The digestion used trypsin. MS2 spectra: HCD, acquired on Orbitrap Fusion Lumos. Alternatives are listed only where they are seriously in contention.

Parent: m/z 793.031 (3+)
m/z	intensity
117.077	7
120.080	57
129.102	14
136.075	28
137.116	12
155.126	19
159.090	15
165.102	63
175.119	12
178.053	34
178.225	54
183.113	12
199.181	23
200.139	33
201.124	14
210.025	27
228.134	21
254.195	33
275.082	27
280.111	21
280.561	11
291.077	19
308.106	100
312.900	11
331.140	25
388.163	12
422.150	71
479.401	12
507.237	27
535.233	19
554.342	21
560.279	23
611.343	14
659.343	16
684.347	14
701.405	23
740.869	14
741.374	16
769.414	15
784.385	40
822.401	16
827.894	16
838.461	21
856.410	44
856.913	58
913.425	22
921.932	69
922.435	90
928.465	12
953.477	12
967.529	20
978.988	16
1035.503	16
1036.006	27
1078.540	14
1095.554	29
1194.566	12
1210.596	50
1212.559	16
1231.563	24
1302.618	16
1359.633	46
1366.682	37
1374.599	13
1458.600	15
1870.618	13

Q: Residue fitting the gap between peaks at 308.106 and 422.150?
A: Measured gap 114.044 versus residue mass 114.043: a match to asparagine (N).

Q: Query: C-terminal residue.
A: It is lysine (K).

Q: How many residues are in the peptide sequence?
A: Number of residues: 21.

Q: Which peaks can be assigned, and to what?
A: y1+ +K(+8) 155.126, y2+ +V 254.195, y5+ +SNV 554.342, y6+ +F 701.405, y7+ +H 838.461, y9+ +QE 1095.554, y10+ +D 1210.596, y12+ +GV 1366.682, y13++ +N 740.869, y14++ +S 784.385, y15++ +S 827.894, y16++ +G 856.410, y17++ +M 921.932, y19++ +NI 1035.503, b2+ +FC(cam) 308.106, b3+ +N 422.150, b4+ +I 535.233, y1-H2O+ 137.116, y9-NH3+ 1078.540, y17-NH3++ 913.425, a2+ 280.111, a4+ 507.237, NI-CO internal 200.139, NI internal 228.134, C(cam)N internal 275.082, C(cam)NI internal 388.163, immonium F 120.080, y13++ iso1 741.374, y16++ iso1 856.913, y17++ iso1 922.435, y19++ iso1 1036.006

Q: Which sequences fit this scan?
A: FC(cam)NIMGSSNGVDQEHFSNVVK(+8) 0.99

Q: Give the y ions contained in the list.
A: y1, y2, y5, y6, y7, y9, y10, y12, y13, y14, y15, y16, y17 and y19.

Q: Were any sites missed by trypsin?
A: No missed cleavages.